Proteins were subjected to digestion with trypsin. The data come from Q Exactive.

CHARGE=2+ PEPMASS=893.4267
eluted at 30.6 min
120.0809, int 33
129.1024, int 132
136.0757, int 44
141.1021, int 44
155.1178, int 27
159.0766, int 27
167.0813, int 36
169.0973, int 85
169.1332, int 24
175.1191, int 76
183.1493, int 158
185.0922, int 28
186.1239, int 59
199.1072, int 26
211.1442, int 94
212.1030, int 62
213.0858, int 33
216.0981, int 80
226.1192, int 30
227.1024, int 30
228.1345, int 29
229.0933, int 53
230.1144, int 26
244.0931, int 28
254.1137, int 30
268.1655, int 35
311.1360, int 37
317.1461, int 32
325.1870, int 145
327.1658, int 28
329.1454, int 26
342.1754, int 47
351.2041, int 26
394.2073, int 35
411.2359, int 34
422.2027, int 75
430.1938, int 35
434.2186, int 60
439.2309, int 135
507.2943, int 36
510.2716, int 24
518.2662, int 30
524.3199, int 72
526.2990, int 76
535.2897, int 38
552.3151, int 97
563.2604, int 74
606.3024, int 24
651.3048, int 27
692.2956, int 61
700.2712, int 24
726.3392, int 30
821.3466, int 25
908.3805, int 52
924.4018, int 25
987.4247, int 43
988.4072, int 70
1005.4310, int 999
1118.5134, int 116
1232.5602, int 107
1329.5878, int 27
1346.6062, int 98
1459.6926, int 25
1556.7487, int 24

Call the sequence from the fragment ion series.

The precursor sits at m/z 893.4267 with charge 2+, so the neutral mass is 1784.839 Da.

y series read C-terminus first; origin at water plus a proton (19.018):
y1 175.1191: +156.1013 = R
y3 434.2186: +259.0995 = a gap (could be C + R, or M + Q, in either order)
y4 563.2604: +129.0418 = E
y5 692.2956: +129.0352 = E
y6 821.3466: +129.0510 = E
y7 908.3805: +87.0339 = S
y8 1005.4310: +97.0505 = P
y9 1118.5134: +113.0824 = L/I
y10 1232.5602: +114.0468 = N
y11 1346.6062: +114.0460 = N
y12 1459.6926: +113.0864 = L/I
y13 1556.7487: +97.0561 = P
The last y ion falls 229.10 short of MH+, which corresponds to a gap (could be Q + T, in either order)

b ladder, starting at 1.007 for a proton, read from the N-terminus:
b2 159.0766: +158.0693 = a gap (could be A + S, or G + T, in either order)
b3 230.1144: +71.0378 = A
b4 327.1658: +97.0514 = P

That gives <gap 158.0693>APLNNLPSEEE<gap 259.0995>R; these steps do not settle the rest. L = Leu or Ile.

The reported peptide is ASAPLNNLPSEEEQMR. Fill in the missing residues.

158.0693: AS, 158.069 by calculation
259.0995: QM, 259.099 by calculation
Its calculated mass is 1784.836 Da, and the precursor gives 1784.839.

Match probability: 0.99
Assigned peaks:
175.1191	y1
434.2186	y3
563.2604	y4
692.2956	y5
821.3466	y6
908.3805	y7
1005.4310	y8
1118.5134	y9
1232.5602	y10
1346.6062	y11
1459.6926	y12
1556.7487	y13
159.0766	b2
230.1144	b3
327.1658	b4
987.4247	y8-18
988.4072	y8-17
1329.5878	y11-17
212.1030	b3-18
651.3048	b7-17
141.1021	internal AP-28
167.0813	internal PS-18
169.0973	internal AP
183.1493	internal PL-28
185.0922	internal PS
211.1442	internal PL
228.1345	internal LN
229.0933	internal NN
325.1870	internal PLN
342.1754	internal LNN
439.2309	internal PLNN
552.3151	internal PLNNL